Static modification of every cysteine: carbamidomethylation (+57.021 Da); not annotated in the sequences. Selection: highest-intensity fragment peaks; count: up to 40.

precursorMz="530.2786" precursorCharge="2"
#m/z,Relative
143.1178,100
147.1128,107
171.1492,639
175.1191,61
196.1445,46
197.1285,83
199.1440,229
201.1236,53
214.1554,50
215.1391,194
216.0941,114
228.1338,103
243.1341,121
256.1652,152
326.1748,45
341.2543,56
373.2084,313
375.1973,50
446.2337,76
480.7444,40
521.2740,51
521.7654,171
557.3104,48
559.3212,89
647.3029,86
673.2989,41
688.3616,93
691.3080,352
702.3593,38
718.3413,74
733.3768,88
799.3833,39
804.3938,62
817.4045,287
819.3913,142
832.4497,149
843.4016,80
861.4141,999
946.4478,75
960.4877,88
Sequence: VVGICGTPEK, 99%
Mods: only the fixed ones | Formula: C45H78N12O15S | Matched intensity: 58% | Backbone bonds with an ion: 6 of 9 | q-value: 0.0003 | Measured neutral mass: 1058.543 Da | Order taken from the database: C5-T7, P8-E9
Identified fragments:
147.1128	y1
171.1492	a2
199.1440	b2
256.1652	b3
373.2084	y3
480.7444	y9^2
521.2740	p-18^2
521.7654	p-17^2
673.2989	y6-18
691.3080	y6
804.3938	y7
843.4016	y8-18
861.4141	y8
960.4877	y9

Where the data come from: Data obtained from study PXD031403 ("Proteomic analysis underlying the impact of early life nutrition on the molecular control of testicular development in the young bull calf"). Taxon: Bos taurus. Recorded for this sample: material: testes parenchyma. The digest was prepared with trypsin. Fragmentation by HCD; spectra measured on Q Exactive.